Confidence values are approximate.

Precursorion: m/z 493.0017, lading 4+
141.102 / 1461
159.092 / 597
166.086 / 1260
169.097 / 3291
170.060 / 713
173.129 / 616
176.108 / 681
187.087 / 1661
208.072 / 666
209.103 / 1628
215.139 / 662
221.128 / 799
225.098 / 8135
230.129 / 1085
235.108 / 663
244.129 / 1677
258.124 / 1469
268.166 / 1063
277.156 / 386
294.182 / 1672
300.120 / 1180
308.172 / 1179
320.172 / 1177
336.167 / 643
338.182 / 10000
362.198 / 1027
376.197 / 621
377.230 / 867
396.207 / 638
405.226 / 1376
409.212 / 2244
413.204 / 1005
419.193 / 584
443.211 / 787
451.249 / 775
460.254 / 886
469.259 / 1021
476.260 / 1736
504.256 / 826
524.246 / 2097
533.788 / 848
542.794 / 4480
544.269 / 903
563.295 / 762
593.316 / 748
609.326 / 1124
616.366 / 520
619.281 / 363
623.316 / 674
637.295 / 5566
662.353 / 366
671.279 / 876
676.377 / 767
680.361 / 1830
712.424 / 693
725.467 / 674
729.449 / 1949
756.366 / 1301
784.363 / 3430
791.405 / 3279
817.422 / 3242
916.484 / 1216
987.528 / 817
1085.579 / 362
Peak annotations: 166.086 [y1 +F], 294.182 [y2 +K], 409.212 [y3 +D], 609.326 [y5 +SL], 680.361 [y6 +A], 817.422 [y7 +H], 916.484 [y8 +V], 987.528 [y9 +A], 542.794 [y10^2 +P], 362.198 [y10^3], 593.316 [y11^2 +T], 225.098 [b2 +SH], 338.182 [b3 +L], 637.295 [b6 +PSD], 784.363 [b7 +F], 443.211 [b8^2 +T], 277.156 [y2-NH3], 662.353 [y6-H2O], 533.788 [y10-H2O^2], 320.172 [b3-H2O], 504.256 [b5-H2O], 619.281 [b6-H2O], 756.366 [a7], 141.102 [internal PA-CO], 169.097 [internal PA], 209.103 [internal HA], 244.129 [internal DK], 268.166 [internal PAV], 300.120 [internal PSD], 308.172 [internal AVH], 405.226 [internal PAVH], 413.204 [internal LPSD], 476.260 [internal PAVHA], 563.295 [internal PAVHAS]
Sequence: SHLPSDFTPAVHASLDKF
Conf.: near certain, 99%
Intensity explained: 71%
Cleavages seen: 13 of 17
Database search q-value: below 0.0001
Protein: Hemoglobin subunit alpha (HBA, P01966)
Measured neutral mass: 1967.978 Da
Order taken from the database: S1-H2, P4-D6, S14-L15

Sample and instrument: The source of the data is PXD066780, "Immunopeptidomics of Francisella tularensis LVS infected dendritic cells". No enzymatic digestion preceded the measurement of these peptides. These spectra were measured on Q Exactive.